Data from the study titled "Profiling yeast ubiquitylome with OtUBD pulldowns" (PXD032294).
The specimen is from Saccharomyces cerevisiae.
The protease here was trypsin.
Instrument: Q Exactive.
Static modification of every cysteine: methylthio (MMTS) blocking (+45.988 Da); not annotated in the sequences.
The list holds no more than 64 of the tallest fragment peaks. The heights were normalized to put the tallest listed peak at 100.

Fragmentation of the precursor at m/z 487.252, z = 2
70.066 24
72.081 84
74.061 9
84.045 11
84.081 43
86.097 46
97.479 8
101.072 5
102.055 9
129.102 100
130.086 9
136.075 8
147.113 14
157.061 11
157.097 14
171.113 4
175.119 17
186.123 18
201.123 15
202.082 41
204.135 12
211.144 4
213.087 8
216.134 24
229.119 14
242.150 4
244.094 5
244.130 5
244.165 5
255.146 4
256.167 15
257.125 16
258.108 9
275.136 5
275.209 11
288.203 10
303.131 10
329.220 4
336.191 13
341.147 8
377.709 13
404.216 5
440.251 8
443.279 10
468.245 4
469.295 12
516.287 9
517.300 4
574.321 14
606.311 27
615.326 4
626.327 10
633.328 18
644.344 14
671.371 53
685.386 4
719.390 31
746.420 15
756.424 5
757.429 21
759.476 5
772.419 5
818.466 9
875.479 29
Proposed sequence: SNTPGLAEGK (99%)
Molecular formula: C40H68N12O16
Calculated monoisotopic mass: 972.4876 Da
Share of listed intensity explained: 47%
Backbone bonds with an ion: 7 of 9
Protein match: PHO85 cyclin-10 (PCL10, P53124)
Location: 60-69
Species: Saccharomyces cerevisiae
Residues the ladder does not order: S1-N2, A7-E8
Fragment ions:
147.113 → y1
204.135 → y2
404.216 → y4
517.300 → y5
574.321 → y6
671.371 → y7
336.191 → y7++
772.419 → y8
202.082 → b2
303.131 → b3
129.102 → y1-H2O
130.086 → y1-NH3
186.123 → y2-H2O
377.709 → y8-H2O++
275.136 → a3
242.150 → internal GLA
258.108 → internal AEG
468.245 → internal PGLAE
70.066 → P immonium
74.061 → T immonium
84.045 → E-H2O immonium
84.081 → K-NH3 immonium
86.097 → L/I immonium
102.055 → E immonium
Likely co-fragmented peptide: VGVLSEDKK (2+, m/z 487.78): b2 157.097, b3 256.167, y2 275.209, y5 606.311, y7 818.466, y8 875.479